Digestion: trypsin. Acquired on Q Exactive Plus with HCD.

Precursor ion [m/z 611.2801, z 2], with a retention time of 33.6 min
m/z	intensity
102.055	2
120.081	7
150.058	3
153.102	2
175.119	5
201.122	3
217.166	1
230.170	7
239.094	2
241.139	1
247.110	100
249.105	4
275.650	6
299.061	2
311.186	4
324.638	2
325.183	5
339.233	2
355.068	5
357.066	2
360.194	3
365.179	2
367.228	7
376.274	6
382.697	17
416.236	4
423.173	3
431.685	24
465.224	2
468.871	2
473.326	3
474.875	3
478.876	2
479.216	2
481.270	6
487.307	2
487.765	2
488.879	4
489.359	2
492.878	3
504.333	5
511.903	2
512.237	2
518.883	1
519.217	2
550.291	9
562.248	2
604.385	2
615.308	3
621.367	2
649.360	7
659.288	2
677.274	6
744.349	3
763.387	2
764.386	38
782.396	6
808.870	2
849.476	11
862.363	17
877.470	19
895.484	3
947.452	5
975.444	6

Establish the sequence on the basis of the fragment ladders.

The uncharged mass of the precursor at m/z 611.2801 (2+) is 1220.546 Da.

y ladder, read from the C-terminal end, beginning with water plus a proton (19.018):
y1 150.058: +131.040 = M
y2 247.110: +97.052 = P
y3 360.194: +113.084 = L/I
Subtract the last y ion from the whole peptide (MH+): 861.36 = a gap that this step does not resolve

b series (read from the N-terminus; start 1.007, a proton):
b1 367.228: +366.221 = H with the terminal +229.16
b2 481.270: +114.042 = N
b? 862.363: +381.093 = a gap that this step does not resolve
b? 975.444: +113.081 = L/I
What is left from the last b ion to MH+ less water: 228.10 = maybe D + L/I, or E + V, or M + P, or N + N; order not shown

So far the sequence reads [+229.1629]-HN{381.093}LPM, with masses in place of the unread parts. Read L as L or I.

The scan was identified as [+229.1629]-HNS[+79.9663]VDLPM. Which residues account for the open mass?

381.093: S[+79.9663]VD, 381.094 by calculation
The peptide's calculated mass is 1220.546 Da.

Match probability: 99%
Peak assignments: y1+ 150.058; intact tag 230.170; y2+ 247.110; b4-H3PO4++ 325.183; a1+ 339.233; y3+ 360.194; b1+ 367.228; b5-H3PO4++ 382.697; b5-NH3++ 423.173; b5++ 431.685; b2+ 481.270; b7-H3PO4++ 487.765; b3-H3PO4+ 550.291; b4-H3PO4+ 649.360; b5-H3PO4+ 764.386; b5+ 862.363; b6-H3PO4+ 877.470; a6+ 947.452; b6+ 975.444